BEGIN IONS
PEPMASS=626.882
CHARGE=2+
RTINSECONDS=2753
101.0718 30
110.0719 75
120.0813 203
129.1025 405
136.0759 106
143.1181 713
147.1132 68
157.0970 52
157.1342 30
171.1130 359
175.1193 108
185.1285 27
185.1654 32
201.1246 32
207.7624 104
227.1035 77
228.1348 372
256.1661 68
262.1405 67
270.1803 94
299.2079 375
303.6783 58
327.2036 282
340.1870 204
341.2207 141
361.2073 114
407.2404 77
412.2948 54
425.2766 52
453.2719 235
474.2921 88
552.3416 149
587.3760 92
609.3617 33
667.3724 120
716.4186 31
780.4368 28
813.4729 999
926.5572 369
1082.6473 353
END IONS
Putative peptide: AVGVIPELLVDK (confident, 99%)
Modified residues: none | Calculated monoisotopic mass: 1251.7438 Da | Share of listed intensity explained: 82% | Bonds covered: 10 of 11 | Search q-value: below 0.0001 | Neutral mass: 1251.749 Da | Residues the ladder does not order: A1-V2
Fragment matches: y1-18 at 129.1025; a2 at 143.1181; y1 at 147.1132; int(VG) at 157.0970; b2 at 171.1130; int(PE) at 227.1035; b3 at 228.1348; int(VGV) at 256.1661; y2 at 262.1405; int(GVI) at 270.1803; a4 at 299.2079; b4 at 327.2036; int(IPE) at 340.1870; y3 at 361.2073; y7^2+ at 407.2404; int(IPEL) at 453.2719; y4 at 474.2921; int(PELLV) at 552.3416; y5 at 587.3760; y6 at 716.4186; y7 at 813.4729; y8 at 926.5572; y10 at 1082.6473

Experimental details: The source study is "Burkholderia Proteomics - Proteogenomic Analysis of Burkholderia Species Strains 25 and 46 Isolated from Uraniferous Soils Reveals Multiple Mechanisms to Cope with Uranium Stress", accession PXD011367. organism=Burkholderia sp. H5.7(2011). Recorded for this sample: strain: SRS-46; genome: SAMN08567954; material: cells; treatment: uranyl nitrate; dose: 1000 µM uranium; time: 1 day; medium: 4 M medium with 0.04% yeast extract. enzyme=trypsin. MS instrument: Q Exactive.